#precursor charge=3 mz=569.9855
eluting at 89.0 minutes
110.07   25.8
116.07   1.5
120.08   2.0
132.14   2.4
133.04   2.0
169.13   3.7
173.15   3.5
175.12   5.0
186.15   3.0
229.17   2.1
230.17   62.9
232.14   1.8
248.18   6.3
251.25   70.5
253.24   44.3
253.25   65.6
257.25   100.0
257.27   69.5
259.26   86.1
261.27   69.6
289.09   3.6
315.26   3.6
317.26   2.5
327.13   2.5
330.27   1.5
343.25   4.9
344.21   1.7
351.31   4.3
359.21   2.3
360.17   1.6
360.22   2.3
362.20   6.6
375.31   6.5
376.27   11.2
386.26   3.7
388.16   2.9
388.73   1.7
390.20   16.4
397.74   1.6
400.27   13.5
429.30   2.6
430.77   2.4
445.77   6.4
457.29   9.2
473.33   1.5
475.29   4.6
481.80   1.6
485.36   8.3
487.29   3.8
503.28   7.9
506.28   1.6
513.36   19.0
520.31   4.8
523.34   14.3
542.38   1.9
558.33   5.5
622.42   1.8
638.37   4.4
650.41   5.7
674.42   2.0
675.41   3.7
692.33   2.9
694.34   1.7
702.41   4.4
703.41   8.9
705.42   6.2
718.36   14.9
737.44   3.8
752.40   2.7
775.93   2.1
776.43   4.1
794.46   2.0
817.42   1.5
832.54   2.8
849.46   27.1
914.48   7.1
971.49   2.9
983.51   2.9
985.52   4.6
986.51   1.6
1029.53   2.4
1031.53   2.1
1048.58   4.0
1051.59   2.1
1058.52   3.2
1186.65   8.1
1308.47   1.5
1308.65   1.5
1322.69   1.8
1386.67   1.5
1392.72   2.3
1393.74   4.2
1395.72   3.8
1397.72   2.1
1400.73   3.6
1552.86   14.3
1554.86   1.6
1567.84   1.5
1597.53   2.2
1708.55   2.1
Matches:
* [TMT6plex]-IGIHSGPVC[Carbamidomethyl]AGVVGR, probability 0.90
Calculated monoisotopic mass: 1706.9453 Da
Mass error: -6.2 ppm
Matched intensity: 20%
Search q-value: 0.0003
Protein: Guanylate cyclase (MGAL_10B069155, A0A8B6DEW5)
Position in protein: 915-929
Protein's organism: Mytilus galloprovincialis
Neutral mass: 1706.935 Da
Assignments: 230.17: intact tag | 110.07: imm(H) | 513.36: b3 | 718.36: y7 | 400.27: b2 | 485.36: a3 | 914.48: y9 | 650.41: b4 | 558.33: y6 | 175.12: y1 | 343.25: b1 | 737.44: b5 | 487.29: y5 | 315.26: a1 | 1058.52: y11 | 971.49: y10 | 360.22: b5-H2O 2+ | 794.46: b6 | 133.04: imm(C(cam)) | 232.14: y2 | 622.42: a4 | 388.73: b6-H2O 2+ | 397.74: b6 2+ | 817.42: y8

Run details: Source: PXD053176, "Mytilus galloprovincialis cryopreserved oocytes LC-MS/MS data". Biological source: Mytilus galloprovincialis. Sample conditions: material: oocytes; multiplexed conditions: seawater control, DMSO 1.5 M, ethylene glycol 1.5 M, each cryoprotectant with flash freezing or monitored slow freezing; fraction: 7. Protease for the digest: trypsin. Mass spectrometer used: LTQ Orbitrap Elite.